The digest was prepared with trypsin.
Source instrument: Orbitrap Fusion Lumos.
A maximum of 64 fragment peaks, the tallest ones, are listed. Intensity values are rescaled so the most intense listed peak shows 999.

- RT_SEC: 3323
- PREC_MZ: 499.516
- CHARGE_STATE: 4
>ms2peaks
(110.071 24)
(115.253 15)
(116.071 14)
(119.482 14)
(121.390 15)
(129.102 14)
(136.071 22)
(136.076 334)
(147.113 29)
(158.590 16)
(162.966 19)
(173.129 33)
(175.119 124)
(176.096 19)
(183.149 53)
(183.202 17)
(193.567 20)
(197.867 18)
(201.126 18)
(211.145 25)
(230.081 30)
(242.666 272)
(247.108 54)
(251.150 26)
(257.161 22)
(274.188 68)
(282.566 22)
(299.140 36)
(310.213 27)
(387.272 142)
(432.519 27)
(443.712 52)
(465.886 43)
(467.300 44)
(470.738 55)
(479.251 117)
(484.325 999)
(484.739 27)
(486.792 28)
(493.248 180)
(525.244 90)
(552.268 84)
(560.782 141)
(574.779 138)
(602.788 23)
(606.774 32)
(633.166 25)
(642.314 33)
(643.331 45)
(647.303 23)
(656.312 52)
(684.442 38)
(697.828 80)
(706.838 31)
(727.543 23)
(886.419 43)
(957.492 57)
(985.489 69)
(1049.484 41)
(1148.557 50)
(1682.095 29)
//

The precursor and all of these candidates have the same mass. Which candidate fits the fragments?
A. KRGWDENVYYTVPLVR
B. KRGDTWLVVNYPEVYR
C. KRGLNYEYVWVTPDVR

A - KRGWDENVYYTVPLVR. For the b and y ions, the match counts are 15 for A, 2 for B and 2 for C.

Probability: 0.99
Annotated peaks: 136.076 imm(Y), 173.129 TV-CO internal, 175.119 y1+, 183.149 PL-CO internal, 201.126 TV internal, 211.145 PL internal, 242.666 y4++, 257.161 y2-NH3+, 274.188 y2+, 310.213 VPL internal, 387.272 y3+, 443.712 b7++, 467.300 y4-NH3+, 484.325 y4+, 484.739 b8-NH3++, 493.248 b8++, 574.779 b9++, 643.331 b5+, 647.303 b10-H2O++, 656.312 b10++, 684.442 y6+, 697.828 b11-H2O++, 706.838 b11++, 886.419 b7+, 957.492 a8+, 985.489 b8+, 1148.557 b9+